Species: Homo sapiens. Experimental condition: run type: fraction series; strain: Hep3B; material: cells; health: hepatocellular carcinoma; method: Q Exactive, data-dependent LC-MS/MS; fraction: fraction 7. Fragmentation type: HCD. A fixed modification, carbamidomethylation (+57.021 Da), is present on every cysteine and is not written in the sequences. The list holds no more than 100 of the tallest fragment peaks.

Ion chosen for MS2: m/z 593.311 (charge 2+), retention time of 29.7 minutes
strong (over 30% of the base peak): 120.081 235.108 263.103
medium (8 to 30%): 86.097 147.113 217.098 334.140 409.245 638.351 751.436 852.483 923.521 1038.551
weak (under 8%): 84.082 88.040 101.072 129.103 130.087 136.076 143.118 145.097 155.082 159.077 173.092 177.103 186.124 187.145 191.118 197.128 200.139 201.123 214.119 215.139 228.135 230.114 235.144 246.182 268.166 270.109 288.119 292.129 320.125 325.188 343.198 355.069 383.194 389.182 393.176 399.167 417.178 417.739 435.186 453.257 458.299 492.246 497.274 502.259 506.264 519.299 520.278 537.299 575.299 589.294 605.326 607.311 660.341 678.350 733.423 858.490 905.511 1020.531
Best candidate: FDATLTQYVK
Confidence: confident
PTMs: none
Chemical formula: C55H84N12O17
Theoretical neutral mass: 1184.6077 Da
Cleavages seen: 9 of 9
Precursor neutral mass: 1184.607 Da
Order not shown by the fragments: none
Peak annotations: 147.113 (y1); 246.182 (y2); 409.245 (y3); 537.299 (y4); 638.351 (y5); 751.436 (y6); 852.483 (y7); 923.521 (y8); 1038.551 (y9); 263.103 (b2); 334.140 (b3); 435.186 (b4); 129.103 (y1-18); 130.087 (y1-17); 520.278 (y4-17); 733.423 (y6-18); 417.739 (y7-18^2); 905.511 (y8-18); 453.257 (y8-18^2); 1020.531 (y9-18); 417.178 (b4-18); 235.108 (a2); 145.097 (int(AT-28)); 155.082 (int(AT-18)); 173.092 (int(AT)); 187.145 (int(TL-28)); 197.128 (int(TL-18)); 215.139 (int(TL)); 230.114 (int(TQ)); 270.109 (int(DAT-18)); 288.119 (int(DAT)); 292.129 (int(QY)); 325.188 (int(LTQ-18)); 343.198 (int(LTQ)); 393.176 (int(TQY)); 492.246 (int(TQYV)); 506.264 (int(LTQY)); 84.082 (imm K-17); 86.097 (imm L/I); 88.040 (imm D); 101.072 (imm Q); 120.081 (imm F); 136.076 (imm Y)